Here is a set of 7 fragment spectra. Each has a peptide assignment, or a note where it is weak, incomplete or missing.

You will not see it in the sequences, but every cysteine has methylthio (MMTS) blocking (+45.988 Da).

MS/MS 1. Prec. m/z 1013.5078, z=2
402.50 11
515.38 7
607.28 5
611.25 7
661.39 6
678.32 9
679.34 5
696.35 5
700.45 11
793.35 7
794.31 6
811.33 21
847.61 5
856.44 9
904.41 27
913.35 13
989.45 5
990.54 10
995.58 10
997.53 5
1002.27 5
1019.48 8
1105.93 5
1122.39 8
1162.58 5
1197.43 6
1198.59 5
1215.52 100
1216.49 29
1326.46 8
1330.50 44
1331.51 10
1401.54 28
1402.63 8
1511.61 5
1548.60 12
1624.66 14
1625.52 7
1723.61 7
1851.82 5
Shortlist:
#1 TVNYFADPVN[Deamidated]GFNAIVQR 99%
Mods: deamidation on N10 | Chemical formula: C92H136N24O28 | Cleavages seen: 13 of 17 | Taxon: Bemisia tabaci | Precursor neutral mass: 2025.001 Da | Order not shown by the fragments: T1-V2, P8-V9, G11-F12, N13-A14
Peak annotations: 515.38 (y4), 700.45 (y6), 904.41 (y8), 1019.48 (y9), 1215.52 (y11), 1330.50 (y12), 1401.54 (y13), 1548.60 (y14), 856.44 (y15^2), 913.35 (y16^2), 696.35 (b6), 811.33 (b7), 1122.39 (b10), 1326.46 (b12), 1511.61 (b14), 1624.66 (b15), 1723.61 (b16), 1851.82 (b17), 1002.27 (y9-NH3), 1197.43 (y11-H2O), 607.28 (b5-H2O), 678.32 (b6-H2O), 793.35 (b7-H2O), 989.45 (b9-H2O), 990.54 (b9-NH3), 1162.58 (b11-NH3), 1216.49 (y11 13C), 1331.51 (y12 13C), 1402.63 (y13 13C), 1625.52 (b15 13C)

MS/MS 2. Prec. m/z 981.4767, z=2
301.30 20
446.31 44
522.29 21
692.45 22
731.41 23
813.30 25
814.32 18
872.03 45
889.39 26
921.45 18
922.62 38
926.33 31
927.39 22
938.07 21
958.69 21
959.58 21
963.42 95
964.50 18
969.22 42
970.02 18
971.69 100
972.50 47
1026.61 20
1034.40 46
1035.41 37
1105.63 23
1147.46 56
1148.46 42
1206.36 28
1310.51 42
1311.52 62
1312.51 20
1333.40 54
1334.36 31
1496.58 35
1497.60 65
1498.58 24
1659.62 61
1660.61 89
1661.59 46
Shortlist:
#1 HYYWYLNNN[Deamidated]GIAYLR picked at isotope +1 80%
#2 HYYWYLNN[Deamidated]NGIAYLR picked at isotope +1 5%
#3 another sequence or form 15%
Taxon: Bemisia tabaci | Precursor neutral mass: 1960.939 Da (M+1 peak)
Peak annotations under the best match: 522.29 (y4), 692.45 (y6), 921.45 (y8), 1035.41 (y9), 1148.46 (y10), 1311.52 (y11), 1497.60 (y12), 1660.61 (y13), 813.30 (b5), 926.33 (b6), 971.69 (precursor-H2O^2), 927.39 (b6 13C), 1312.51 (y11 13C), 1498.58 (y12 13C), 1661.59 (y13 13C)

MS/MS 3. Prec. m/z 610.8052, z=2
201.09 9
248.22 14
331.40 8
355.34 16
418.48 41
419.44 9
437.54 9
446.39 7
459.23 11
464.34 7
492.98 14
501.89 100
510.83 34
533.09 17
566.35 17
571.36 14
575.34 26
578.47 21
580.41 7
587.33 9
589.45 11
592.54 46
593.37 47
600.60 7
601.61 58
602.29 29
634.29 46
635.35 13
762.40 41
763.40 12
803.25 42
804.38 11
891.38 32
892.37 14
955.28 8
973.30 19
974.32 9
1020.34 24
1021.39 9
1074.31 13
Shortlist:
#1 AEEEKTN[Deamidated]GITK 99%
Mods: deamidation on N7 | Chemical formula: C50H85N13O22 | Cleavages seen: 9 of 10 | Taxon: Bemisia tabaci | Precursor neutral mass: 1219.596 Da | Order not shown by the fragments: G8-I9
Peak annotations: 248.22 (y2), 418.48 (y4), 533.09 (y5), 634.29 (y6), 762.40 (y7), 891.38 (y8), 446.39 (y8^2), 1020.34 (y9), 510.83 (y9^2), 575.34 (y10^2), 201.09 (b2), 459.23 (b4), 587.33 (b5), 803.25 (b7), 973.30 (b9), 1074.31 (b10), 501.89 (y9-H2O^2), 566.35 (y10-H2O^2), 955.28 (b9-H2O), 601.61 (precursor-H2O^2), 419.44 (y4 13C), 635.35 (y6 13C), 763.40 (y7 13C), 804.38 (b7 13C), 892.37 (y8 13C), 974.32 (b9 13C), 1021.39 (y9 13C)

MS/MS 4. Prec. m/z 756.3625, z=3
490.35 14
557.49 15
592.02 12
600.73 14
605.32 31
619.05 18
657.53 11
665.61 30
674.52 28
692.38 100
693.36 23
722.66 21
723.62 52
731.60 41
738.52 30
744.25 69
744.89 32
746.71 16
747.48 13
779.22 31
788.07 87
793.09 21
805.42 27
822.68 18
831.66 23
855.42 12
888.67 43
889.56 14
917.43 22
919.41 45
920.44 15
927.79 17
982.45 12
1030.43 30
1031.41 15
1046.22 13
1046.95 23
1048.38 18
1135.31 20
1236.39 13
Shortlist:
#1 VGDNRDFLLTSENLSDWER picked at isotope +1 95%
Mods: none | Chemical formula: C97H148N28O35 | Cleavages seen: 10 of 18 | Taxon: Bemisia tabaci | Precursor neutral mass: 2266.066 Da (M+1 peak) | Order not shown by the fragments: V1-L8, E18-R19
Peak annotations: 490.35 (y3), 605.32 (y4), 692.38 (y5), 919.41 (y7), 1048.38 (y8), 1135.31 (y9), 1236.39 (y10), 619.05 (y10^2), 917.43 (b8), 674.52 (b12^2), 731.60 (b13^2), 788.07 (b14^2), 831.66 (b15^2), 888.67 (b16^2), 982.45 (b17^2), 557.49 (b10-H2O^2), 805.42 (y6 or y13^2), 1030.43 (b9 or y8-H2O), 693.36 (y5 13C), 920.44 (y7 13C)

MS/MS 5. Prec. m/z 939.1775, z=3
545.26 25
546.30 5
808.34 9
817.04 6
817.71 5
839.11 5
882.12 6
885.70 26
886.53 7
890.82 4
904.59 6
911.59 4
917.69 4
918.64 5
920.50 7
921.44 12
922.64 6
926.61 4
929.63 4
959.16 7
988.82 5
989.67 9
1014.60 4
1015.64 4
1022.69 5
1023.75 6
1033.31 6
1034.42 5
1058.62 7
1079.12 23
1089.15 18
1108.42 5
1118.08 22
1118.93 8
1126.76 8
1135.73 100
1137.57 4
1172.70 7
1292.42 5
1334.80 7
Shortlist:
#1 AAEVGGHILSGAVIDPISLNELIPDWK picked at isotope +1 60%
#2 another sequence or form 40%
Precursor neutral mass: 2814.511 Da (M+1 peak)
Peak annotations: 545.26 (y4), 1014.60 (y8), 1022.69 (b21^2), 1079.12 (b22^2), 1135.73 (b23^2), 1334.80 (b26^2), 885.70 (y25-H2O^3), 1126.76 (b23-H2O^2), 546.30 (y4 13C)

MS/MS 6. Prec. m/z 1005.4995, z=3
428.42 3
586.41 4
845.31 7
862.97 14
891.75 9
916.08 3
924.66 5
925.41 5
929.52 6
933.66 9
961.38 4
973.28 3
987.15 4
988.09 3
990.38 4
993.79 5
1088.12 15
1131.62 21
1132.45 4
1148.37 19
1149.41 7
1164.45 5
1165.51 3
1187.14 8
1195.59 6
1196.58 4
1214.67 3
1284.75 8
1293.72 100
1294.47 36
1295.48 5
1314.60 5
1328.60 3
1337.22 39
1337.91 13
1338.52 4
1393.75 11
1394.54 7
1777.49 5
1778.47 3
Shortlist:
#1 LNISPVQSPEVGHSSWFPSSYQPTPSGK picked at isotope +1 90%
Mods: none | Chemical formula: C136H201N35O43 | Cleavages seen: 9 of 27 | Taxon: Bemisia tabaci | Precursor neutral mass: 3013.477 Da (M+1 peak) | Order not shown by the fragments: L1-N2, P5-V6, P9-V11, G12-F17, P18-Q22, P23-K28
Peak annotations: 586.41 (y6), 1148.37 (y11), 925.41 (y17^2), 1088.12 (y20^2), 1131.62 (y21^2), 1195.59 (y22^2), 1293.72 (y24^2), 862.97 (y24^3), 1337.22 (y25^2), 891.75 (y25^3), 1393.75 (y26^2), 929.52 (y26^3), 1164.45 (b11), 933.66 (b17^2), 1214.67 (b22^2), 1284.75 (y24-H2O^2), 1149.41 (y11 13C), 1165.51 (b11 13C)

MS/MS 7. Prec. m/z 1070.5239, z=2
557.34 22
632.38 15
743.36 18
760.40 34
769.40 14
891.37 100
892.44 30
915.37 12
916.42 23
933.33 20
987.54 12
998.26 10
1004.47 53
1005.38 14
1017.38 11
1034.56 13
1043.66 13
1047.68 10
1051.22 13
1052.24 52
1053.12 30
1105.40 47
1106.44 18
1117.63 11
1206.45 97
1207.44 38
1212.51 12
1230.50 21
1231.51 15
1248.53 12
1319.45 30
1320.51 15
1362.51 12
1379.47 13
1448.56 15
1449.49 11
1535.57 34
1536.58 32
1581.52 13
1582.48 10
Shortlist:
#1 FQNTLSEITTLMQQNNEK picked at isotope +1 99%
Mods: none | Chemical formula: C90H147N25O33S | Cleavages seen: 9 of 17 | Taxon: Bemisia tabaci | Precursor neutral mass: 2139.033 Da (M+1 peak) | Order not shown by the fragments: F1-L5, Q14-K18
Peak annotations: 632.38 (y5), 760.40 (y6), 891.37 (y7), 1004.47 (y8), 1105.40 (y9), 1206.45 (y10), 1319.45 (y11), 1448.56 (y12), 1535.57 (y13), 933.33 (b8), 1034.56 (b9), 1248.53 (b11), 1379.47 (b12), 915.37 (b8-H2O), 916.42 (b8-NH3), 1017.38 (b9-NH3), 1230.50 (b11-H2O), 1362.51 (b12-NH3), 892.44 (y7 13C), 1005.38 (y8 13C), 1106.44 (y9 13C), 1207.44 (y10 13C), 1320.51 (y11 13C), 1449.49 (y12 13C), 1536.58 (y13 13C)

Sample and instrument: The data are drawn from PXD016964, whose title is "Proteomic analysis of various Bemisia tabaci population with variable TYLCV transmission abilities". Sample species: Bemisia tabaci. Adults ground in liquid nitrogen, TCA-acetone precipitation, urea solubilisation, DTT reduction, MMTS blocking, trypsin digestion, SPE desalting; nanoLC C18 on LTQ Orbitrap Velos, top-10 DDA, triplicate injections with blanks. Recorded for this sample: material: whole adult insects; medium: cotton seedlings. The protein sample was treated with trypsin for digestion. Instrument of acquisition: LTQ Orbitrap Velos. MS2 resolution: low (0.5 m/z tolerance).